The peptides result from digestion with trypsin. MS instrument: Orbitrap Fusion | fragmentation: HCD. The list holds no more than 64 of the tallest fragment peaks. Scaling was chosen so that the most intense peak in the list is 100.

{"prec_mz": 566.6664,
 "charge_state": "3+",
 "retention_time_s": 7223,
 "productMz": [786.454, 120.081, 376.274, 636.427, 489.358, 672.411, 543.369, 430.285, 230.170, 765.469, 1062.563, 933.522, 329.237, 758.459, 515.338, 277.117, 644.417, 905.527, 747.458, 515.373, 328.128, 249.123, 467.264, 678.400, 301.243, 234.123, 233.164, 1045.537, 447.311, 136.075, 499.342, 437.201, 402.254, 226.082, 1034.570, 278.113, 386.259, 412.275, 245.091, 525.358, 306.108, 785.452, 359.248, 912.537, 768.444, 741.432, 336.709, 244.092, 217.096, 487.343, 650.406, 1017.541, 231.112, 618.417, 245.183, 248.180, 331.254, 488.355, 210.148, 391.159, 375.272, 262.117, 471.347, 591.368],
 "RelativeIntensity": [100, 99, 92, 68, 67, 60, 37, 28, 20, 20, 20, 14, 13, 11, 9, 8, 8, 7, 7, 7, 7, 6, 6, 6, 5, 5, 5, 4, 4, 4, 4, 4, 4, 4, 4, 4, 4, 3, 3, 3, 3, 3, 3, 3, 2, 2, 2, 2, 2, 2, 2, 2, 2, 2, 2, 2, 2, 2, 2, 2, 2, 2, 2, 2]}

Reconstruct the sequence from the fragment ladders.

Precursor: m/z 566.6664; charge: 3+; neutral mass: 1696.977 Da.

From a start of water plus a proton (19.018), the y ions read from the C-terminal end:
y1 376.274: +357.256 = K(+229.16)
y2 489.358: +113.084 = L/I
y3 636.427: +147.069 = F
y4 765.469: +129.042 = E
y5 912.537: +147.068 = F
Mass difference, last y ion to MH+: 785.45 = an unresolved gap

b series (read from the N-terminus; start 1.007, a proton):
b1 329.237: +328.230 = V with the terminal +229.16
b2 430.285: +101.048 = T
b3 543.369: +113.084 = L/I
b4 672.411: +129.042 = E
b5 786.454: +114.043 = N
b6 933.522: +147.068 = F
b7 1062.563: +129.041 = E
Final b -> MH+ less water: 617.41 = an unresolved gap

Peptide matched to the spectrum: [+229.1629]-VTLENFEFLK[+229.1629], computed mass 1696.981 Da. Note that the steps do not separate L from I.

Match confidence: 0.99
Peak assignments: 120.081 is imm F | 226.082 is EN-H2O internal | 230.170 is tag ion | 234.123 is NF-CO internal | 244.092 is EN internal | 245.183 is y2++ | 249.123 is FE-CO internal | 262.117 is NF internal | 277.117 is FE internal | 301.243 is a1 | 329.237 is b1 | 359.248 is y1-NH3 | 376.274 is y1 | 391.159 is ENF internal | 412.275 is b2-H2O | 430.285 is b2 | 471.347 is y2-H2O | 489.358 is y2 | 515.373 is a3 | 525.358 is b3-H2O | 543.369 is b3 | 618.417 is y3-H2O | 636.427 is y3 | 644.417 is a4 | 672.411 is b4 | 747.458 is y4-H2O | 758.459 is a5 | 765.469 is y4 | 768.444 is b5-H2O | 786.454 is b5 | 905.527 is a6 | 912.537 is y5 | 933.522 is b6 | 1034.570 is a7 | 1045.537 is b7-NH3 | 1062.563 is b7